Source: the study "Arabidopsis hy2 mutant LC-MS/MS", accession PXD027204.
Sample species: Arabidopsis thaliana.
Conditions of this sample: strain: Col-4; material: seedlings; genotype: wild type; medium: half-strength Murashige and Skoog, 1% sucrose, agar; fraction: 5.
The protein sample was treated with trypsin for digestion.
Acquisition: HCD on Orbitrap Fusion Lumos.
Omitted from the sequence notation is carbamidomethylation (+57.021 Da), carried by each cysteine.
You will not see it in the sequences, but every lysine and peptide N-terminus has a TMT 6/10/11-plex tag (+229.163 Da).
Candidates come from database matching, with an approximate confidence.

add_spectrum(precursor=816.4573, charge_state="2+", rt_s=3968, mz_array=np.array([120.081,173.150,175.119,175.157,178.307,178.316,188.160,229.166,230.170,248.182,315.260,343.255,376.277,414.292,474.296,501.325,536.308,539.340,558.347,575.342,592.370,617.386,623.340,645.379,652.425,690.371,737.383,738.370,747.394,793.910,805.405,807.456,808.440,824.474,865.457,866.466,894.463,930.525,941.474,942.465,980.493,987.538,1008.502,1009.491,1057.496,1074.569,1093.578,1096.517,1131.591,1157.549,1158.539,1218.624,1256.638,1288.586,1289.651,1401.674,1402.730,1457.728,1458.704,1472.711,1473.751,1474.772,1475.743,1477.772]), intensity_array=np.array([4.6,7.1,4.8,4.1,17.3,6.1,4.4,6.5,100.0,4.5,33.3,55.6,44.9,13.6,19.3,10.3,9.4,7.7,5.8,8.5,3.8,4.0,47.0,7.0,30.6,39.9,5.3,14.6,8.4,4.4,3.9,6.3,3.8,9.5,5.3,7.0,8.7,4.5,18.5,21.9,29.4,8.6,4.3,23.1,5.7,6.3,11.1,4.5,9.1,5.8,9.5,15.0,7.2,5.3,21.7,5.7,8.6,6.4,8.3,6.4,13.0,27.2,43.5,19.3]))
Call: IASGSYGDLYK [99%]
Modified residues: only the fixed ones | Bonds covered: 10 of 10 | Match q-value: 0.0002
Peak assignments:
whole tag	230.170
a1	315.260
b1	343.255
y1	376.277
b2	414.292
b3	501.325
y2	539.340
b4	558.347
a5	617.386
b5	645.379
y3	652.425
precursor-H2O++	807.456
b6	808.440
y5	824.474
b7	865.457
b8	980.493
y6	987.538
y7	1074.569
b9	1093.578
y8	1131.591
y9	1218.624
b10	1256.638
y10	1289.651
Likely co-fragmented peptide: LMTDGFNSCK, 2+, precursor 815.92. Ions: b2 474.296, y2 536.308, b3 575.342, y3 623.340, b4 690.371, y4 737.383, b5 747.394, b6 894.463, y6 941.474, b7 1008.502, y8 1157.549, y9 1288.586